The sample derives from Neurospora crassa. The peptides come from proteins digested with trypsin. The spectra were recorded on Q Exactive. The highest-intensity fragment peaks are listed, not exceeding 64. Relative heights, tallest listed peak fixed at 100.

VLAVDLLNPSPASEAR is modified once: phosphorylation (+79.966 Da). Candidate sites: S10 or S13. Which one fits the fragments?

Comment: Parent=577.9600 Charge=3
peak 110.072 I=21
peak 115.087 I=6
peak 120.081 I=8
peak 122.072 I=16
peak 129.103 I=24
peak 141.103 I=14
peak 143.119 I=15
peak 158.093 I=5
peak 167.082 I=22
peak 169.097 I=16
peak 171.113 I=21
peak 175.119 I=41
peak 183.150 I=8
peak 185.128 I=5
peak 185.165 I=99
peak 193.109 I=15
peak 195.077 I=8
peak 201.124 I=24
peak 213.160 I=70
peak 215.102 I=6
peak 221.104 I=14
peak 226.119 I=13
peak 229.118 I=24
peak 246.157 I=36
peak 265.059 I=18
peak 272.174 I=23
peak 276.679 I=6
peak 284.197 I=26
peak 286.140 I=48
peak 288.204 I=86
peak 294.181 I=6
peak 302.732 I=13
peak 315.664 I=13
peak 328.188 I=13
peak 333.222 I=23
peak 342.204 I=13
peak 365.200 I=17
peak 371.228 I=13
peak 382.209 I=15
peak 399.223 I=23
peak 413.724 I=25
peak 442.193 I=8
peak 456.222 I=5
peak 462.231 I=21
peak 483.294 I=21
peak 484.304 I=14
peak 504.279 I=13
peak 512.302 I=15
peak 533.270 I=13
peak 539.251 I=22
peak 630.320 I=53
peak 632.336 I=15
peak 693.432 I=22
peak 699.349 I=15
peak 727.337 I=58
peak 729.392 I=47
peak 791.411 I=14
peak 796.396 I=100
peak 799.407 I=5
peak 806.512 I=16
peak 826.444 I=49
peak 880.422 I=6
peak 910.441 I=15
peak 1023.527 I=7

The modified residue is S10: VLAVDLLNPS[Phospho]PASEAR. S10 accounts for y4 at 462.231, y5 at 533.270 and y6 at 630.320, which S13 cannot do.

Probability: 99%
Interpreted peaks: y8-H3PO4 796.396 | a2 185.165 | b2 213.160 | y6 630.320 | internal AVD 286.140 | y1 175.119 | y2 246.157 | b3 284.197 | internal LAVD 399.223 | y4 462.231 | y9-H3PO4 910.441 | y7-H3PO4 699.349 | internal DLL 342.204 | y5 533.270 | internal VDL 328.188 | y6²⁺ 315.664 | y10-H3PO4 1023.527 | y1-NH3 158.093